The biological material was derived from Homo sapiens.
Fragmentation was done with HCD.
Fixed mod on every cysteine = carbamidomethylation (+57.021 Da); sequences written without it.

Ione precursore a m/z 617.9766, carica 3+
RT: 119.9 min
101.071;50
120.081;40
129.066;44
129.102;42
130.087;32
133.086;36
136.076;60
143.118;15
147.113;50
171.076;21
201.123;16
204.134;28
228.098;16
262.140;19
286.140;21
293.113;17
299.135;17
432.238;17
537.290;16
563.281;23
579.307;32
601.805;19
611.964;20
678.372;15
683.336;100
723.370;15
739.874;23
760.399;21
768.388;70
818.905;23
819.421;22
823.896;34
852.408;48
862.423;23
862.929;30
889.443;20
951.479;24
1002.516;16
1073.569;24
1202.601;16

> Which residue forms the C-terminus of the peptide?
K, that is, lysine.

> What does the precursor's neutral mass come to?
Using (m/z − 1.00728) × 3, the mass is 1850.908 Da.

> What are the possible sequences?
GASTGIYEALELRDNDK
Assignment confidence: high, 99%

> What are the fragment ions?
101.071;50 [a2]
120.081;40 [unassigned]
129.066;44 [b2]
129.102;42 [y1-18]
130.087;32 [y1-17]
133.086;36 [unassigned]
136.076;60 [immonium Y]
143.118;15 [unassigned]
147.113;50 [y1]
171.076;21 [unassigned]
201.123;16 [unassigned]
204.134;28 [unassigned]
228.098;16 [unassigned]
262.140;19 [y2]
286.140;21 [unassigned]
293.113;17 [internal-YE]
299.135;17 [b4-18]
432.238;17 [unassigned]
537.290;16 [y9^2]
563.281;23 [unassigned]
579.307;32 [unassigned]
601.805;19 [y10^2]
611.964;20 [precursor-18^3]
678.372;15 [unassigned]
683.336;100 [y11^2]
723.370;15 [unassigned]
739.874;23 [y12^2]
760.399;21 [y6]
768.388;70 [y13^2]
818.905;23 [y14^2]
819.421;22 [unassigned]
823.896;34 [unassigned]
852.408;48 [unassigned]
862.423;23 [y15^2]
862.929;30 [y15^2 iso1]
889.443;20 [y7]
951.479;24 [unassigned]
1002.516;16 [y8]
1073.569;24 [y9]
1202.601;16 [y10]

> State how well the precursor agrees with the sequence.
The expected m/z is 617.9743, making the error +3.7 ppm.

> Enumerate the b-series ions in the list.
b2.

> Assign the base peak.
The identity of the m/z 683.336 peak is y11^2: the last 11 residues (YEALELRDNDK), charge 2+.

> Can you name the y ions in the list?
y1, y2, y6, y7, y8, y9, y10, y11, y12, y13, y14 and y15.